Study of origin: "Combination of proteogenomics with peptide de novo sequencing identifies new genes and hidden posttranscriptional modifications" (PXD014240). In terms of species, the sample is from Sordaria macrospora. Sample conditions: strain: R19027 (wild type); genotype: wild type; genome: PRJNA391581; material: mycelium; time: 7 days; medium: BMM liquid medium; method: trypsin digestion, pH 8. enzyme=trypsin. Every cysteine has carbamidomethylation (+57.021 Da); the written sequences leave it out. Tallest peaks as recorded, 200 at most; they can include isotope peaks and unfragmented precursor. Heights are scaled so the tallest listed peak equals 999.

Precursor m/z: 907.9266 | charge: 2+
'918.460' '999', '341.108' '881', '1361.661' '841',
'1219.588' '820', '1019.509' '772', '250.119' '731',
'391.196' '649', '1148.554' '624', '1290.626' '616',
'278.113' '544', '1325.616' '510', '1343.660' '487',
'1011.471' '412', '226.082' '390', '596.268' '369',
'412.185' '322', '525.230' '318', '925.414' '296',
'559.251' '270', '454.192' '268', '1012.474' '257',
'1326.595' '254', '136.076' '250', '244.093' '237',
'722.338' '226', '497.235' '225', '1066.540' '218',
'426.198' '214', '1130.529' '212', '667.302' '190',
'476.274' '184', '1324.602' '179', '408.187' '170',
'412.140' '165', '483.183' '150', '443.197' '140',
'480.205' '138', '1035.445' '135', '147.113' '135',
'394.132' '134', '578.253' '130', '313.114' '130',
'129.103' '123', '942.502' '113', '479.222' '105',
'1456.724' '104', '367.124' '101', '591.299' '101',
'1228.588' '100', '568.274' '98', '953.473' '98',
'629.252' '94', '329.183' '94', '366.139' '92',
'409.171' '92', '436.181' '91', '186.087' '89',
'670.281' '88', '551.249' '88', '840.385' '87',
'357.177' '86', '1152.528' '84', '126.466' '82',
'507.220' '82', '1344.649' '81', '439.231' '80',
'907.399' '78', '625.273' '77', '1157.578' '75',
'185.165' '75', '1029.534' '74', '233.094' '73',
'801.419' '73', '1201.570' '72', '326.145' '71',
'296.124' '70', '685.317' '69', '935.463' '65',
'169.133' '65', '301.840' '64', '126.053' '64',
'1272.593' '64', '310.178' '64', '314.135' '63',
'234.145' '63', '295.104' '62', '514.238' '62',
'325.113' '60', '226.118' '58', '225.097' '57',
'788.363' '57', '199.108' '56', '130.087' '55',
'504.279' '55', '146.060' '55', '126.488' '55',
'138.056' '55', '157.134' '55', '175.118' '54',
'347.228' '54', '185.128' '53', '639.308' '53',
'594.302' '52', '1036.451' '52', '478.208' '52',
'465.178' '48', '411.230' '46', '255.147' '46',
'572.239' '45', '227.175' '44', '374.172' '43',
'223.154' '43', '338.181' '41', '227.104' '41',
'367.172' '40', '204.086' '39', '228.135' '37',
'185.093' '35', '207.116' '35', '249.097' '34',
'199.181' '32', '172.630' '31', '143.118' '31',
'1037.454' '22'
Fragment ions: 129.103 [y1-18] | 130.087 [y1-17] | 147.113 [y1] | 157.134 [int AI-28] | 185.128 [int AI] | 199.108 [int TP] | 234.145 [y2] | 244.093 [int GDA] | 313.114 [a4] | 341.108 [b4] | 347.228 [y3] | 357.177 [int GDAI] | 426.198 [a5] | 436.181 [b5-18] | 443.197 [int PVMD] | 454.192 [b5] | 476.274 [y4] | 497.235 [a6] | 507.220 [b6-18] | 525.230 [b6] | 568.274 [a7] | 572.239 [int PVMDE] | 578.253 [b7-18] | 591.299 [y5] | 596.268 [b7] | 639.308 [a8] | 667.302 [b8] | 722.338 [y6] | 918.460 [y8] | 1019.509 [y9] | 1148.554 [y10] | 1201.570 [y11-18] | 1219.588 [y11] | 1290.626 [y12] | 1343.660 [y13-18] | 1361.661 [y13] | 1456.724 [y14-18]
Best candidate: N(-17.03)GDAIAAAETPVMDELSK
Posterior probability: 70%
Other contenders: none close
Neutral mass: 1813.839 Da